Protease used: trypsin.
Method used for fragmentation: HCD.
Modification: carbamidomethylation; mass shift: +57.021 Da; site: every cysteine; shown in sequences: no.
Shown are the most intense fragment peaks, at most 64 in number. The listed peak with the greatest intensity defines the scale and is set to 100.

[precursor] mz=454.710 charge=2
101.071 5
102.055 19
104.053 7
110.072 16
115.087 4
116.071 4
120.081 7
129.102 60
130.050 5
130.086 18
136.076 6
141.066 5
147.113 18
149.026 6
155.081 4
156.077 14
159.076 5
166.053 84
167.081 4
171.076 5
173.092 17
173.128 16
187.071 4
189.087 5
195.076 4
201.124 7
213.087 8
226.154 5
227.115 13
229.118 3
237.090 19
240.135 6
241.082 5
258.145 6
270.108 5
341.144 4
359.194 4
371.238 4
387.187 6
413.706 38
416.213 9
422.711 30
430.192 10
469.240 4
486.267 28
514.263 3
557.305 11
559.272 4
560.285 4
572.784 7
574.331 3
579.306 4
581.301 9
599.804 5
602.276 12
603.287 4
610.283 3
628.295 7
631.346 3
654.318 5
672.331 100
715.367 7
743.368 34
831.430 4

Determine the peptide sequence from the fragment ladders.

The precursor sits at m/z 454.710 with charge 2+, so the neutral mass is 907.405 Da.

b ladder, read from the N-terminal end, beginning with a proton (1.007):
b ion 371.238: +370.231 = an unresolved gap
b ion 486.267: +115.029 = D
b ion 557.305: +71.038 = A
b ion 672.331: +115.026 = D
b ion 743.368: +71.037 = A
Delta mass, final b ion to full peptide (MH+ minus water): 147.03 = M(+15.99)

Together the steps give (370.231 Da)DADAM(+15.99), with each open stretch written as its mass.

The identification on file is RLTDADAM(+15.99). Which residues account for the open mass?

- RLT: calculated 370.233, observed 370.231
The peptide's calculated mass is 907.407 Da.

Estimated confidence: 0.99
Identified fragments: b6 at 672.33, y1 at 166.05, b7 at 743.37, prec-CH4SO++ at 422.71, b4 at 486.27, y1-CH4SO at 102.06, y2 at 237.09, y2-CH4SO at 173.09, b5 at 557.31, immonium M at 104.05, b6-H2O at 654.32, b3 at 371.24, b4-NH3 at 469.24